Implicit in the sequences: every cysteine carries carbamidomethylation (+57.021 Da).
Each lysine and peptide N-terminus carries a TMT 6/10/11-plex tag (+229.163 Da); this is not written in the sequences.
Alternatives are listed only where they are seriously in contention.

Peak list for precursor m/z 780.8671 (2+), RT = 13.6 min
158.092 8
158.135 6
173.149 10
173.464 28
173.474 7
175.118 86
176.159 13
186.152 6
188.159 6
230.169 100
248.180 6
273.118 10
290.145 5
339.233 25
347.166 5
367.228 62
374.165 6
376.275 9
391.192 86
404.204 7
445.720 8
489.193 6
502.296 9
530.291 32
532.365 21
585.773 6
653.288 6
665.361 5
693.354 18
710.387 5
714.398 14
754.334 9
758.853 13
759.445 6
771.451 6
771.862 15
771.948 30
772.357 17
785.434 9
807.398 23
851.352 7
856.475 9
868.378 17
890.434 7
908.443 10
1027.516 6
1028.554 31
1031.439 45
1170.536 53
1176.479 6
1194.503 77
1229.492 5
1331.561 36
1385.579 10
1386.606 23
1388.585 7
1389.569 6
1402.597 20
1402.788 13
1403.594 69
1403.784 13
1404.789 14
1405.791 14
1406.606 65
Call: HYYNTFDTDR (99%)
Formula: C67[13C]4H98N17[15N]O22
Error: -0.7 ppm
Matched intensity: 60%
Cleavages seen: 8 of 9
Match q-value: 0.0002
Protein match: Nuclear transport factor 2 (CTHT_0042790, G0SAM3)
Residues: 14-23
Protein's organism: Chaetomium thermophilum
Neutral mass: 1559.720 Da
Order not fixed by the main ion series: F6-D7
Fragment ions: 158.092: y1-NH3; 175.118: y1; 230.169: tag ion; 273.118: y2-NH3; 290.145: y2; 339.233: a1; 367.228: b1; 374.165: y3-NH3; 391.192: y3; 445.720: b5-H2O^2+; 489.193: y4-NH3; 502.296: a2; 530.291: b2; 585.773: b7^2+; 653.288: y5; 665.361: a3; 693.354: b3; 754.334: y6; 771.862: prec-H2O^2+; 772.357: prec-NH3^2+; 807.398: b4; 851.352: y7-NH3; 868.378: y7; 890.434: b5-H2O; 908.443: b5; 1031.439: y8; 1170.536: b7; 1194.503: y9; 1386.606: b9

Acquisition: The sample originates from Thermochaetoides thermophila. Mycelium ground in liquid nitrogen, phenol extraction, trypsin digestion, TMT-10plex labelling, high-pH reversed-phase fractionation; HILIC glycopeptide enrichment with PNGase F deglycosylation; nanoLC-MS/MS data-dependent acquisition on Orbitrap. The sample: strain: CGMCC 3.17990; material: mycelium; medium: CCM medium; time: 3 days growth; temperature: 30, 50 and 55 °C mixed in one TMT set; fraction: 10. enzyme=trypsin. Mass spectrometer: Q Exactive Plus. Fragmentation method: HCD.